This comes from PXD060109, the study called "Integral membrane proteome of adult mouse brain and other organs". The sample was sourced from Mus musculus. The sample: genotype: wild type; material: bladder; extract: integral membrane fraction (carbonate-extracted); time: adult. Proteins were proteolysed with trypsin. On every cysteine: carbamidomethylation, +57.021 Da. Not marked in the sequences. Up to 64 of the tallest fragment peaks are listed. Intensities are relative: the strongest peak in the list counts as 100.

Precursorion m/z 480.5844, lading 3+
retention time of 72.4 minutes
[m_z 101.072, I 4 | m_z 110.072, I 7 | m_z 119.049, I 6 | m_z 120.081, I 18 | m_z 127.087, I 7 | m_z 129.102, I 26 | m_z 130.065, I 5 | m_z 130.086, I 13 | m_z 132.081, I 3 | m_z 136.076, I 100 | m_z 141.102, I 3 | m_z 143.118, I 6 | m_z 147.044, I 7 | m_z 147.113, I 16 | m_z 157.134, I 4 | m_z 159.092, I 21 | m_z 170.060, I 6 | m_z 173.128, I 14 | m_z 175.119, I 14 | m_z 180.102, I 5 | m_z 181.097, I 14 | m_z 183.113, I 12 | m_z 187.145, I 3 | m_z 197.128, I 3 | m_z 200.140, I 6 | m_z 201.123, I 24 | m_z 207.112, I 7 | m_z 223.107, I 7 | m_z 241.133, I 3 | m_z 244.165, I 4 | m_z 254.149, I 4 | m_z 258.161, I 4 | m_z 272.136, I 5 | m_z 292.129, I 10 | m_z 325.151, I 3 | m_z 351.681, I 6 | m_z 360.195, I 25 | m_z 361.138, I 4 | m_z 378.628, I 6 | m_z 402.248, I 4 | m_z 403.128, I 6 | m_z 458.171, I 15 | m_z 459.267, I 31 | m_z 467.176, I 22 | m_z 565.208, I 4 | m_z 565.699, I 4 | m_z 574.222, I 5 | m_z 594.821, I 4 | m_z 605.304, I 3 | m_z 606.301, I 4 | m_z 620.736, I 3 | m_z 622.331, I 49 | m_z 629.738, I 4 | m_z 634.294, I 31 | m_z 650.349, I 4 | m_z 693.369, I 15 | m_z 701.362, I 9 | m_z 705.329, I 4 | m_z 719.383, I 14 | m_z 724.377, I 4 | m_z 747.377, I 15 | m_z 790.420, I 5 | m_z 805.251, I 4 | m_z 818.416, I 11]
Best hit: SFRENIAYGLNR - very strong
Elemental formula: C63H98N20O19; Calculated mass: 1438.7317 Da; Error: -0.2 ppm; Backbone bonds with an ion: 6 of 11; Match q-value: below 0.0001; Stretches of unproven order: S1-N5, L10-N11
Ion assignments:
[m_z 101.072, I 4, ion ? | m_z 110.072, I 7, ion ? | m_z 119.049, I 6, ion ? | m_z 120.081, I 18, ion F immonium | m_z 127.087, I 7, ion ? | m_z 129.102, I 26, ion ? | m_z 130.065, I 5, ion ? | m_z 130.086, I 13, ion ? | m_z 132.081, I 3, ion ? | m_z 136.076, I 100, ion Y immonium | m_z 141.102, I 3, ion ? | m_z 143.118, I 6, ion ? | m_z 147.044, I 7, ion ? | m_z 147.113, I 16, ion ? | m_z 157.134, I 4, ion ? | m_z 159.092, I 21, ion ? | m_z 170.060, I 6, ion ? | m_z 173.128, I 14, ion ? | m_z 175.119, I 14, ion y1 | m_z 180.102, I 5, ion ? | m_z 181.097, I 14, ion ? | m_z 183.113, I 12, ion ? | m_z 187.145, I 3, ion ? | m_z 197.128, I 3, ion ? | m_z 200.140, I 6, ion ? | m_z 201.123, I 24, ion ? | m_z 207.112, I 7, ion a2 | m_z 223.107, I 7, ion ? | m_z 241.133, I 3, ion ? | m_z 244.165, I 4, ion ? | m_z 254.149, I 4, ion ? | m_z 258.161, I 4, ion ? | m_z 272.136, I 5, ion y2-NH3 | m_z 292.129, I 10, ion internal AYG | m_z 325.151, I 3, ion ? | m_z 351.681, I 6, ion ? | m_z 360.195, I 25, ion ? | m_z 361.138, I 4, ion ? | m_z 378.628, I 6, ion ? | m_z 402.248, I 4, ion y3 | m_z 403.128, I 6, ion ? | m_z 458.171, I 15, ion ? | m_z 459.267, I 31, ion y4 | m_z 467.176, I 22, ion ? | m_z 565.208, I 4, ion ? | m_z 565.699, I 4, ion ? | m_z 574.222, I 5, ion ? | m_z 594.821, I 4, ion ? | m_z 605.304, I 3, ion y5-NH3 | m_z 606.301, I 4, ion a5 | m_z 620.736, I 3, ion ? | m_z 622.331, I 49, ion y5 | m_z 629.738, I 4, ion ? | m_z 634.294, I 31, ion b5 | m_z 650.349, I 4, ion ? | m_z 693.369, I 15, ion y6 | m_z 701.362, I 9, ion ? | m_z 705.329, I 4, ion ? | m_z 719.383, I 14, ion a6 | m_z 724.377, I 4, ion ? | m_z 747.377, I 15, ion b6 | m_z 790.420, I 5, ion a7 | m_z 805.251, I 4, ion ? | m_z 818.416, I 11, ion b7]